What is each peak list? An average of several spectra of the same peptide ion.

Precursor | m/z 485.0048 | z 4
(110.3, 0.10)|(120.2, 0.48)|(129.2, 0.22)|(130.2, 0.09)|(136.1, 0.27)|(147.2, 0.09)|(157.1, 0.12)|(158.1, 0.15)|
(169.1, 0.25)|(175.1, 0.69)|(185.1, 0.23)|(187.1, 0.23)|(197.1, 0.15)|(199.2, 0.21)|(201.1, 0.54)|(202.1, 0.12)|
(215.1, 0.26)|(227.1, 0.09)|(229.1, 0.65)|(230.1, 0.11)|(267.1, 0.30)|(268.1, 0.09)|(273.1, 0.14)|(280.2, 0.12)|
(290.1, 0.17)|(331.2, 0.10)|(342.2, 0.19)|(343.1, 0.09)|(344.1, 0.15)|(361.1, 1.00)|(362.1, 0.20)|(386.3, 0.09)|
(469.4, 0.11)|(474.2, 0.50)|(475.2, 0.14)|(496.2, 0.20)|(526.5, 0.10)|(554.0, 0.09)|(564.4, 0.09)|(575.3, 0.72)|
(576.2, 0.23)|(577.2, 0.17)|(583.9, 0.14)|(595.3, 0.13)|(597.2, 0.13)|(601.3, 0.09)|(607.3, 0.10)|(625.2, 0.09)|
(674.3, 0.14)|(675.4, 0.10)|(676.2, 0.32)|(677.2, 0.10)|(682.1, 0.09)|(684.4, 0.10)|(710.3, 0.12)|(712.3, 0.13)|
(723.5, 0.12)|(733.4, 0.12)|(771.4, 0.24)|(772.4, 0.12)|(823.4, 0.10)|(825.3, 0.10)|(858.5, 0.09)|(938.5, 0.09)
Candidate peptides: {"VEIIDKEDHSPVTIADR": "99%"}
Mods: none; Molecular formula: C83H137N23O30; Matched intensity: 51%; Order not fixed by the main ion series: V1-E2, I4-D5, K6-H9
Assigned peaks: 157.1 (y1-H2O), 158.1 (y1-NH3), 175.1 (y1), 201.1 (a2), 229.1 (b2), 273.1 (y2-NH3), 290.1 (y2), 342.2 (b3), 361.1 (y3), 362.1 (y3 iso1), 386.3 (y7++), 474.2 (y4), 475.2 (y4 iso1), 575.3 (y5), 576.2 (y5 iso1), 583.9 (b10++), 674.3 (y6), 682.1 (b12++), 684.4 (y12++), 723.5 (b13-H2O++), 771.4 (y7), 772.4 (y7 iso1), 858.5 (y8)

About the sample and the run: The origin of the sample is Zea mays. The method of fragmentation was HCD. The fragment scans are low resolution (about ±0.5 m/z).